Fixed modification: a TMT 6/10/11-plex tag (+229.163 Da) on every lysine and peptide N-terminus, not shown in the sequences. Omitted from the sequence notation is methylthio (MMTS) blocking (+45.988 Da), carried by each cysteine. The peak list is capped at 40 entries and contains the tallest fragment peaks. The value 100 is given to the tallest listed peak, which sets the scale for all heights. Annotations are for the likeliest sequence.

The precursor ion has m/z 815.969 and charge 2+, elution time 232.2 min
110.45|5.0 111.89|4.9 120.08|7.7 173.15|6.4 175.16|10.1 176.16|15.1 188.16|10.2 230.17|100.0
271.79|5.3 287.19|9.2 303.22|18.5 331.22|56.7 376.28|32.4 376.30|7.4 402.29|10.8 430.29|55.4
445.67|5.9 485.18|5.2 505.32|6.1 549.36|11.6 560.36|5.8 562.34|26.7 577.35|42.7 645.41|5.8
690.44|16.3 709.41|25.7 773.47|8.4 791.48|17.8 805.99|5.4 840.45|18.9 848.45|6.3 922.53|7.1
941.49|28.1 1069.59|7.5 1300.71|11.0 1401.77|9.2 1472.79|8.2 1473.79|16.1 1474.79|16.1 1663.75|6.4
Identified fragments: 230.17 = cleaved tag, 331.22 = b(1), 430.29 = b(2), 577.35 = b(3), 376.28 = y(1), 941.49 = y(6), 562.34 = y(3), 709.41 = y(4), 840.45 = y(5), 303.22 = a(1), 791.48 = b(5), 690.44 = b(4), 549.36 = a(3), 1300.71 = y(9), 402.29 = a(2), 773.47 = b(5)-H2O, 120.08 = immonium F, 1069.59 = b(7), 922.53 = b(6), 505.32 = y(2)
Suggested sequence: TVFLTMFGEK [99%]
Modified residues: only the fixed ones
Share of listed intensity explained: 76%
Bond coverage: 9 of 9
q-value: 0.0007
Precursor neutral mass: 1629.923 Da
Specificity: one end was not made by the enzyme

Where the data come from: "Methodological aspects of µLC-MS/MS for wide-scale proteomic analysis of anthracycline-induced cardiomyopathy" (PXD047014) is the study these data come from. Sample organism: Oryctolagus cuniculus. The sample: strain: New Zealand White; material: left ventricular myocardium; tmt channels: daunorubicin-treated and saline control, 3 animals each. Protein digestion was performed with trypsin. Spectra were recorded on Q Exactive using HCD fragmentation.